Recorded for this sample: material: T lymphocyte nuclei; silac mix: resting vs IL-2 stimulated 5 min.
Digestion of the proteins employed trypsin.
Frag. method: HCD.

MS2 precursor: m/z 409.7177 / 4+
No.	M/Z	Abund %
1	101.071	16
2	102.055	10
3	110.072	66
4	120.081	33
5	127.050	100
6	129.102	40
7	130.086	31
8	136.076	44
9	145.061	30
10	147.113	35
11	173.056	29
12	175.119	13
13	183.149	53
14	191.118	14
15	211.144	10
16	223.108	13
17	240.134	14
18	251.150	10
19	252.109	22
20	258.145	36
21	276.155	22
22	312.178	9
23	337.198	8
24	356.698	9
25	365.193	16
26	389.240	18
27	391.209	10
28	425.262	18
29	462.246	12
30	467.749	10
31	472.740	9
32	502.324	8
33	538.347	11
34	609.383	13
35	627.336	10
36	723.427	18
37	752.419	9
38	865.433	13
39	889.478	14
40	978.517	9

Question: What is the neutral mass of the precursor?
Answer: 1634.842 Da. Working: subtract the proton mass 1.00728 from the m/z, then multiply by 4.

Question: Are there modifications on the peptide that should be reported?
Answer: No, nothing to report.

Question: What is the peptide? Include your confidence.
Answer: {"GDPIGGHIHSYLLEK": 0.99}

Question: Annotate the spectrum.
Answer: 102.055 imm(E), 110.072 imm(H), 129.102 y1-H2O, 130.086 y1-NH3, 136.076 imm(Y), 145.061 a2, 147.113 y1, 173.056 b2, 183.149 PI-CO internal, 211.144 PI internal, 251.150 HI internal, 252.109 GGH internal, 258.145 y2-H2O, 276.155 y2, 365.193 IGGH internal, 389.240 y3, 462.246 PIGGH internal, 502.324 y4, 627.336 y11^2, 752.419 y6, 889.478 y7